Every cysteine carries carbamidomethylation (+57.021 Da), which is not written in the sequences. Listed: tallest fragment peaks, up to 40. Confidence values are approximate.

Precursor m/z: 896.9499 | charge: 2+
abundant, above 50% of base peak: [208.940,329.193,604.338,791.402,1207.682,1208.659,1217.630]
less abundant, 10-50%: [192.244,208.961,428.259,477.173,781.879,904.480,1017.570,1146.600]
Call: TNNM[Oxidation]VAELIFTDVPGR - 0.99
Modifications: oxidation on M4
Elemental formula: C77H125N21O26S
Monoisotopic mass: 1791.8825 Da
Intensity explained: 50%
Cleavages seen: 8 of 15
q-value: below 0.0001
Protein: CRP-like cAMP-activated global transcriptional regulator (RAM_45315, A0A9R0P7B9)
Position in protein: 134-149
Residues the ladder does not order: T1-M4, F10-D12, P14-R16
Peak assignments:
329.19 → y3
428.26 → y4
791.40 → y7
904.48 → y8
1017.57 → y9
1146.60 → y10
1217.63 → y11
477.17 → b4

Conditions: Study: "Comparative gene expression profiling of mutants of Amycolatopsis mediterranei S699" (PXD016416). Organism: Amycolatopsis mediterranei S699. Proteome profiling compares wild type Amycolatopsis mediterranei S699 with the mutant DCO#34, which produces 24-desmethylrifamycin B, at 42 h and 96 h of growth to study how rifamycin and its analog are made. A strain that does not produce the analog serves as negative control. Experimental condition: material: cells. Digestion was done with trypsin. For these measurements the instrument was Q Exactive.